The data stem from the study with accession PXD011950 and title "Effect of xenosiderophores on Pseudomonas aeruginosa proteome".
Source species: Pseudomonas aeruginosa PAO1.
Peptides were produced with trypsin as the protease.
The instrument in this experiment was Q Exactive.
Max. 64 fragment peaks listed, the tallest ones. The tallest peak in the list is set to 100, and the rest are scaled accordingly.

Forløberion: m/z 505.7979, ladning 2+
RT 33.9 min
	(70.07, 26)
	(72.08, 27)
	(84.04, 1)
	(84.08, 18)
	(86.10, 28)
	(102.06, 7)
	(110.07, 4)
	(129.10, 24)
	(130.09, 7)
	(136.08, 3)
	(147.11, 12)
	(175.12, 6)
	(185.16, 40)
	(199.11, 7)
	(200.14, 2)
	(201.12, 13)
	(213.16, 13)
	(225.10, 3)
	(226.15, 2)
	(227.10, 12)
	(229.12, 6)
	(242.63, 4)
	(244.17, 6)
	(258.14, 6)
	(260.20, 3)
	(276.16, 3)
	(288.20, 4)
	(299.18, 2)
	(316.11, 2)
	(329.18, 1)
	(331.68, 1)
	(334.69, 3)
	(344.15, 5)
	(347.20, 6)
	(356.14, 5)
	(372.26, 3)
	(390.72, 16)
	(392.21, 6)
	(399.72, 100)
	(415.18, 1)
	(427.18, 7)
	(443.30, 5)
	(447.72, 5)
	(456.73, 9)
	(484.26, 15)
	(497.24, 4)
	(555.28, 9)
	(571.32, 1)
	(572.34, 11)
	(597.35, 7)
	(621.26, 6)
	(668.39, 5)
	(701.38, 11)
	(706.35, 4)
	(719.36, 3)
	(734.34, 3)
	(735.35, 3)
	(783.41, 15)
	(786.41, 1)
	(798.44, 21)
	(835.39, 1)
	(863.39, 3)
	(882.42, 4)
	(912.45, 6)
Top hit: LVPEEAKPK
ID confidence: high
PTMs: none | Theoretical neutral mass: 1009.5808 Da | Precursor mass error: +0.4 ppm | Cleavages seen: 7 of 8 | Source protein: Heat-shock protein IbpA (ibpA, Q9HZ98) | Location: 127-135 | Organism: Pseudomonas aeruginosa | Precursor neutral mass: 1009.581 Da | Residues whose order the peaks leave open: L1-V2
Fragment annotation: 70.07 P immonium, 72.08 V immonium, 84.04 E-H2O immonium, 84.08 K-NH3 immonium, 86.10 L/I immonium, 102.06 E immonium, 129.10 y1-H2O+, 130.09 y1-NH3+, 147.11 y1+, 185.16 a2+, 199.11 int. PE-CO, 200.14 int. AK, 213.16 b2+, 226.15 y2-H2O+, 227.10 int. PE, 244.17 y2+, 329.18 int. EAK, 356.14 int. PEE, 372.26 y3+, 390.72 y7-H2O++, 399.72 y7++, 427.18 int. PEEA, 443.30 y4+, 555.28 int. PEEAK, 572.34 y5+, 701.38 y6+, 798.44 y7+
Apparently also in the isolation window: VEDALHATR [z=2] - 175.12 y1+, 229.12 b2+, 344.15 b3+, 347.20 y3+, 415.18 b4+, 484.26 y4+, 597.35 y5+, 668.39 y6+, 783.41 y7+, 912.45 y8+